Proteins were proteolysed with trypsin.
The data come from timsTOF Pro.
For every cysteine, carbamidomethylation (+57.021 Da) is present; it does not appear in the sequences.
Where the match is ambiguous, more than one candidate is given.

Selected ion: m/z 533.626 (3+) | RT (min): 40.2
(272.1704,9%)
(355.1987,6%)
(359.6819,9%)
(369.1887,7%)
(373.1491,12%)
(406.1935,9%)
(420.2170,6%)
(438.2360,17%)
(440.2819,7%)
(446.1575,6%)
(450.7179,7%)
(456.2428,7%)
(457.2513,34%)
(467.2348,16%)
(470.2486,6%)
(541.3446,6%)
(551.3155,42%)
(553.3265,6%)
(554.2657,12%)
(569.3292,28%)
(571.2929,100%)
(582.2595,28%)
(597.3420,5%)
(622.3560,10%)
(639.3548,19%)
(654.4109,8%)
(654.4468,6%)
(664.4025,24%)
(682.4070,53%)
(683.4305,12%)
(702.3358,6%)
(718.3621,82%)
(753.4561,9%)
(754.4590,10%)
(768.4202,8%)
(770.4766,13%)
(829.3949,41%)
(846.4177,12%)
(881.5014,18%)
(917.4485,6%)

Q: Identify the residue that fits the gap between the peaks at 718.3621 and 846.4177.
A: The difference is 128.0556, which corresponds to glutamine (Q), residue mass 128.0586.

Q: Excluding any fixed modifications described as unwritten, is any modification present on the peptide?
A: No, none to report.

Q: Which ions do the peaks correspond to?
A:
mz,ion
272.17,y2
457.25,y4
571.29,y5
718.36,y6
359.68,y6^2+
846.42,y7
917.45,y8
355.20,b4
569.33,b6
682.41,b7
753.46,b8
881.50,b9
369.19,y3-17
554.27,y5-17
829.39,y7-17
450.72,y8-17^2+
551.32,b6-18
664.40,b7-18
456.24,internal PGSLT

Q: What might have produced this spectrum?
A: {"IPGSLTLAQFNANPR": "almost certain"}

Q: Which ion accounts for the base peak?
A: m/z 571.2929 is y5: the last 5 residues (NANPR), charge 1+.

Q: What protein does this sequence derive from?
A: TonB dependent receptor (CCNA_03615, A0A0H3CDK2), residues 260 to 274.

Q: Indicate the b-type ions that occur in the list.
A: b4, b6, b7, b8 and b9.

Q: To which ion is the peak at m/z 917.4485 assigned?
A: m/z 917.4485 is assigned as y8, that is, the last 8 residues (AQFNANPR), charge 1+.